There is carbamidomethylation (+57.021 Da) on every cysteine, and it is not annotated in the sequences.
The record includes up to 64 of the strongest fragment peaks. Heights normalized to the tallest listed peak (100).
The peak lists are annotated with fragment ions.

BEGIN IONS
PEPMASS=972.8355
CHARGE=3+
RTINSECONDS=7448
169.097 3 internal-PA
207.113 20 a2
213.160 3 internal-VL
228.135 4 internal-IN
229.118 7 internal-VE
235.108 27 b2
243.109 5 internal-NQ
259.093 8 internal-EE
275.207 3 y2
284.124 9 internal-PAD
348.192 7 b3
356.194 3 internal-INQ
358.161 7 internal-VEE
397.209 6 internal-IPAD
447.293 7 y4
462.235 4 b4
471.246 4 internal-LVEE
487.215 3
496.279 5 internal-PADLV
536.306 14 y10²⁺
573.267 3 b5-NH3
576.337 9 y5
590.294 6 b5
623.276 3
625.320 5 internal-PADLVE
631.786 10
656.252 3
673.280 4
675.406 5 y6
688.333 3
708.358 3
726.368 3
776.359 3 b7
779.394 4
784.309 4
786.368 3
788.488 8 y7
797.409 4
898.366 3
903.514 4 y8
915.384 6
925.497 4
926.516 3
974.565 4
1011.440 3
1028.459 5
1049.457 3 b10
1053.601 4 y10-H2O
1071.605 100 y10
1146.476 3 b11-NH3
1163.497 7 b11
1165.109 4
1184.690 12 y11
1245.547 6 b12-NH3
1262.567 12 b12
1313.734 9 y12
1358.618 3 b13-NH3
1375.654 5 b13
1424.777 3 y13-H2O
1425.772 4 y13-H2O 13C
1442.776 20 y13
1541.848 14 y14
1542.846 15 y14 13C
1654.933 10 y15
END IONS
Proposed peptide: AYINQGESGENVLVEEIPADLVETAKK
Certainty: 0.99
Molecular formula: C127H206N32O46
Precursor mass error: +2.8 ppm
Matched intensity: 84%
Bond coverage: 19 of 26
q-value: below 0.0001
Protein: Elongation factor G 2 (fusA2, Q6MP77)
Organism: Bdellovibrio bacteriovorus
Precursor neutral mass: 2915.485 Da
Order not fixed by the main ion series: A1-Y2, G6-E7, S8-E10, P18-A19, T24-A25

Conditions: The sample: organism: Bdellovibrio bacteriovorus; material: cells; extract: whole cell extract; method: Q Exactive, HCD, 120 min gradient. Digested with trypsin. The fragmentation method was HCD.